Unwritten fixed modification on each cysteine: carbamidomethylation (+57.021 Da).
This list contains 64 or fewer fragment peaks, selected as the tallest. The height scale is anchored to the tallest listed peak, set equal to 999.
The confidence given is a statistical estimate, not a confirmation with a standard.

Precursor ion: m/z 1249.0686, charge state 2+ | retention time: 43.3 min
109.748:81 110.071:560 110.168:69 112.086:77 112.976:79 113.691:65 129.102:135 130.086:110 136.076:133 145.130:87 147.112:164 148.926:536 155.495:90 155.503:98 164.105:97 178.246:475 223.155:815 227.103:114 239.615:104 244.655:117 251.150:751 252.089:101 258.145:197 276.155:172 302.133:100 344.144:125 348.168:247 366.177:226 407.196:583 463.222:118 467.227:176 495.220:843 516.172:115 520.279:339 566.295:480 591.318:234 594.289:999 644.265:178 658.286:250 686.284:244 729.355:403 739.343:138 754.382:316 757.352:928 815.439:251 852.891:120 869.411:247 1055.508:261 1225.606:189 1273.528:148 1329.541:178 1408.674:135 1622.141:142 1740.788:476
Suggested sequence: HIDEVYPECEGISVDYAIMEK 0.99
Elemental formula: C109H165N25O38S2
Cleavages seen: 15 of 20
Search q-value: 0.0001
Order taken from the database: H1-I2, P7-E10, S13-V14
Identified fragments: immonium H (110.071) | y1-H2O (129.102) | y1-NH3 (130.086) | immonium Y (136.076) | y1 (147.112) | a2 (223.155) | internal PE (227.103) | b2 (251.150) | y2-H2O (258.145) | y2 (276.155) | internal SVD (302.133) | internal DEV (344.144) | b3-H2O (348.168) | b3 (366.177) | y3 (407.196) | internal DYAI (463.222) | a4 (467.227) | b4 (495.220) | y4 (520.279) | a5 (566.295) | y5 (591.318) | b5 (594.289) | internal PECEGI (686.284) | a6 (729.355) | b6-H2O (739.343) | y6 (754.382) | b6 (757.352) | y7 (869.411) | y9 (1055.508) | y11 (1225.606) | b11 (1329.541) | y15 (1740.788)

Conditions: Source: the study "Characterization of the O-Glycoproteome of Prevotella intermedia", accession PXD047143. Organism(s): Prevotella intermedia ATCC 25611 = DSM 20706. Sample conditions: strain: ATCC 25611. For digestion, trypsin was used. Source instrument: Orbitrap Fusion Lumos.